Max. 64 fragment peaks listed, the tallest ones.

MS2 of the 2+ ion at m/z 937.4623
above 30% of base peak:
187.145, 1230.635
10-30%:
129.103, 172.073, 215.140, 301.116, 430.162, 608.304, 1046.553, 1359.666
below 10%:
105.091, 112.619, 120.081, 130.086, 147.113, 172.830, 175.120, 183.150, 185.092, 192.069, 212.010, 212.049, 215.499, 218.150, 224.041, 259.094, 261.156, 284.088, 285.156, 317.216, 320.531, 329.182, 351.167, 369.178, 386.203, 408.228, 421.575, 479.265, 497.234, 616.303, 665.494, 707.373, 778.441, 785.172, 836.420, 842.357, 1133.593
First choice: TLNGEEPSPIEVEAFNK - high, 99%
Elemental formula: C82H128N20O30
Theoretical neutral mass: 1872.9105 Da
Share of listed intensity explained: 78%
Backbone bonds with an ion: 14 of 16
Protein match: Citrate synthase 2 (citZ, P39120)
Observed mass: 1872.910 Da
Termini: one end was not made by the enzyme
Fragment annotation: 120.08 immonium F, 129.10 y1-H2O, 130.09 y1-NH3, 147.11 y1, 172.07 internal NG, 185.09 internal PS, 187.15 a2, 215.14 b2, 259.09 internal EE, 261.16 y2, 285.16 internal LNG, 301.12 internal NGE, 329.18 b3, 369.18 b4-NH3, 386.20 b4, 408.23 y3, 479.27 y4, 497.23 b5-H2O, 608.30 y5, 707.37 y6, 836.42 y7, 1046.55 y9, 1133.59 y10, 1230.64 y11, 1359.67 y12

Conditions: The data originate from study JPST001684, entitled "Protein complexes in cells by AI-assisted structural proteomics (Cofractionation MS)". The sample material stems from Bacillus subtilis subsp. subtilis str. 168. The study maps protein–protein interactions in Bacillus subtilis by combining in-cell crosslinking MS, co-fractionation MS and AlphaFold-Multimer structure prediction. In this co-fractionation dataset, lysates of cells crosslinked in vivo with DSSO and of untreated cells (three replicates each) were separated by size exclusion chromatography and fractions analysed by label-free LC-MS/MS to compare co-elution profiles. Sample conditions: strain: 168. Enzyme used for proteolysis: trypsin. The measurements were made on Q Exactive.